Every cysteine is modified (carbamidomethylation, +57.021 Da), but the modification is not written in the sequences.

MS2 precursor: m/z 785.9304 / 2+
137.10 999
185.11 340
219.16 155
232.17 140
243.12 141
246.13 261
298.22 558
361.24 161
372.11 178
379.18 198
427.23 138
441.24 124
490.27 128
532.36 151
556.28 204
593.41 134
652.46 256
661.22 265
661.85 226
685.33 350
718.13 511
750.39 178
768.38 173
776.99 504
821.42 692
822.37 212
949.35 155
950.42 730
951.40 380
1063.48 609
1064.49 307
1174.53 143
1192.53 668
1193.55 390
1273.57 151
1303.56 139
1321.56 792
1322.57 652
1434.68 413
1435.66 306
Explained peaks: 185.11 [y1 +R[+10.0083]]; 298.22 [y2 +L]; 427.23 [y3 +E]; 556.28 [y4 +E]; 685.33 [y5 +E]; 821.42 [y6 +K[+8.0142]]; 950.42 [y7 +E]; 1063.48 [y8 +L]; 532.36 [y8^2+]; 1192.53 [y9 +E]; 1321.56 [y10 +E]; 661.22 [y10^2+]; 1434.68 [y11 +L]; 718.13 [y11^2+]; 379.18 [b3 +K[+8.0142]LE]; 750.39 [b6 +ELE]; 1273.57 [b10]; 1174.53 [y9-H2O]; 1303.56 [y10-H2O]; 652.46 [y10-H2O^2+]; 232.17 [b2-H2O]; 361.24 [b3-H2O]; 490.27 [b4-H2O]; 593.41 [a5]; 776.99 [precursor-H2O^2+]; 822.37 [y6 isotope]; 951.40 [y7 isotope]; 1064.49 [y8 isotope]; 1193.55 [y9 isotope]; 1322.57 [y10 isotope]; 1435.66 [y11 isotope]
Best hit: K[+8.0142]LEELEK[+8.0142]EEELR[+10.0083], 99%
Modifications: a heavy SILAC label on K1, a heavy SILAC label on K7 and a heavy SILAC label on R12; Monoisotopic mass: 1569.8460 Da; Bond coverage: 11 of 11; Protein match: GTP-binding protein 4 (GTPBP4, Q9BZE4); Measured neutral mass: 1569.846 Da; Order not fixed by the main ion series: none

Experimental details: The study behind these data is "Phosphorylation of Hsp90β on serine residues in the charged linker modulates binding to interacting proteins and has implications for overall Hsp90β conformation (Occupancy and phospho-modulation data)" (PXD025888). This one is from Homo sapiens. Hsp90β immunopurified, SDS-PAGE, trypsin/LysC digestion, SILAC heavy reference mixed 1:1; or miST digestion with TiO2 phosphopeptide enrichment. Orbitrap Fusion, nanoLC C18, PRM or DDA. Instrument of acquisition: Orbitrap Fusion. Fragments were measured at unit resolution, so match them within 0.5 m/z.